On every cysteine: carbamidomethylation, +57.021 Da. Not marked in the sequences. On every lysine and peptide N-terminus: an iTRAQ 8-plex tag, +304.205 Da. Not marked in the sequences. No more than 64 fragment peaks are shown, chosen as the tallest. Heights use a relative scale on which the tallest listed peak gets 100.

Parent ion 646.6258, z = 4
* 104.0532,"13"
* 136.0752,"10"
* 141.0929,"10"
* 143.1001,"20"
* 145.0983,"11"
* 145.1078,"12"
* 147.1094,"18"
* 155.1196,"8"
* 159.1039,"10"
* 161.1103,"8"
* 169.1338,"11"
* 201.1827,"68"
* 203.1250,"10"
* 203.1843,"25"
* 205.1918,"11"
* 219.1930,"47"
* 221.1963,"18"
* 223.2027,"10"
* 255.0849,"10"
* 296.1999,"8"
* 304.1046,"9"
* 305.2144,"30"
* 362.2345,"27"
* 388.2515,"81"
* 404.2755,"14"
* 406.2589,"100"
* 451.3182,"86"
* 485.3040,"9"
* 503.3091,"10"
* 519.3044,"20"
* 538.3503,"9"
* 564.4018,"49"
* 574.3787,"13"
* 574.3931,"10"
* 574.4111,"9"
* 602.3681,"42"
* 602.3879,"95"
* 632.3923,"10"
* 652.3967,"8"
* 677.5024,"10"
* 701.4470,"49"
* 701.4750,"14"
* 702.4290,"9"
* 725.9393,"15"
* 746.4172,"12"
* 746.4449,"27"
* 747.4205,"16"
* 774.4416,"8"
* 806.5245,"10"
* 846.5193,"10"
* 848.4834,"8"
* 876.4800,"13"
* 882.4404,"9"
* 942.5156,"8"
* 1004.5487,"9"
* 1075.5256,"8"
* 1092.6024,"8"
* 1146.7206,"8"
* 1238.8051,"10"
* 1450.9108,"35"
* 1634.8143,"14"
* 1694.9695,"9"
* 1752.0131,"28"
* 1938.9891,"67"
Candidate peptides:
1. TPVVMGDEPDKEILK (firm, 99%)
Elemental formula: C94[13C]21H195N26[15N]3O34S; Theoretical neutral mass: 2582.4758 Da; Error: -0.6 ppm; Share of listed intensity explained: 40%; Cleavages seen: 12 of 14; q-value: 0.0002; Taxon: Arachis hypogaea; Order taken from the database: P9-D10, E12-I13
Peak assignments: 104.0532 Imm-M; 305.2144 cleaved tag; 406.2589 b1; 451.3182 y1; 485.3040 b2-H2O; 503.3091 b2; 564.4018 y2; 574.3931 a3; 602.3879 b3; 701.4470 b4; 806.5245 y4; 1004.5487 b7; 1238.8051 y5; 1450.9108 y7; 1694.9695 y9; 1752.0131 y10

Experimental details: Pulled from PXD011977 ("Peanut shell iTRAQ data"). The sample under study is from Arachis hypogaea. Sample conditions: run type: fraction series; material: shell; extract: high-pH reversed-phase peptide fraction; itraq channels: mixed treatment conditions. Digestion was done with trypsin. The instrument in this experiment was TripleTOF 5600.